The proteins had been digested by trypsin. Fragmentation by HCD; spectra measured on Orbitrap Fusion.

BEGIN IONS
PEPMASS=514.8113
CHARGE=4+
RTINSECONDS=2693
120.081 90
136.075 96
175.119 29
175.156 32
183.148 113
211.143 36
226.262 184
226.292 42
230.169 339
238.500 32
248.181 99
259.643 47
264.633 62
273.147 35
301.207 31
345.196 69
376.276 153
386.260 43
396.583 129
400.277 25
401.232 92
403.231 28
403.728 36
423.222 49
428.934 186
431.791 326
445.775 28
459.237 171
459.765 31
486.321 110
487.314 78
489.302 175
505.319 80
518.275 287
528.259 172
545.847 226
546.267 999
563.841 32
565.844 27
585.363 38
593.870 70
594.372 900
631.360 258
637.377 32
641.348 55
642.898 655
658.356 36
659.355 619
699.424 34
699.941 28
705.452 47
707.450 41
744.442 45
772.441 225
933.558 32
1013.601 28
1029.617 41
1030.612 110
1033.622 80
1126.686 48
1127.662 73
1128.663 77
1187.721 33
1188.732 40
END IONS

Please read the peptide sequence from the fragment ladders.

The precursor at m/z 514.8113, charge 4+, has a neutral mass of 2055.216 Da.

The y-ion series, read from the C-terminus, with a start of 19.018 (water plus a proton):
y1 376.276: +357.258 = K(+229.16)
y2 505.319: +129.043 = E
y ion 1187.721: +682.402 = an unresolved gap
Between the last y ion and the whole peptide (MH+): 868.50 = an unresolved gap

From the N-terminus, the b series, with one proton (1.007) as its origin:
b1 345.196: +344.189 = D with the terminal +229.16
b2 459.237: +114.041 = N
b3 546.267: +87.030 = S
b4 659.355: +113.088 = L/I
b5 772.441: +113.086 = L/I

b 772.441 plus y 1187.721 differs from the neutral mass plus two protons by 97.07 = P

Result: [+229.1629]-DNSLLP[682.402 Da]EK[+229.1629], incomplete where a mass is shown. L stands for leucine or isoleucine, which have the same mass.

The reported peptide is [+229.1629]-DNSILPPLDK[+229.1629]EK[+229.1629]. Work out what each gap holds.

The gap of 682.402 is PLDK[+229.1629], calculated 682.422.
Its calculated mass is 2055.218 Da, and the precursor gives 2055.216.

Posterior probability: 0.99
Identified fragments:
546.267	b3
594.372	y6 2+
642.898	y7 2+
659.355	b4
230.169	tag ion
431.791	y3 2+
518.275	a3
631.360	a4
545.847	y5 2+
772.441	b5
428.934	y7 3+
489.302	y4 2+
528.259	b3-H2O
459.237	b2
376.276	y1
396.583	y6 3+
183.148	internal LP-CO
505.319	y2
487.314	y2-H2O
345.196	b1
641.348	b4-H2O
423.222	internal PPLD
744.442	a5
1188.732	y6 isotope
585.363	y6-H2O 2+
211.143	internal LP
1187.721	y6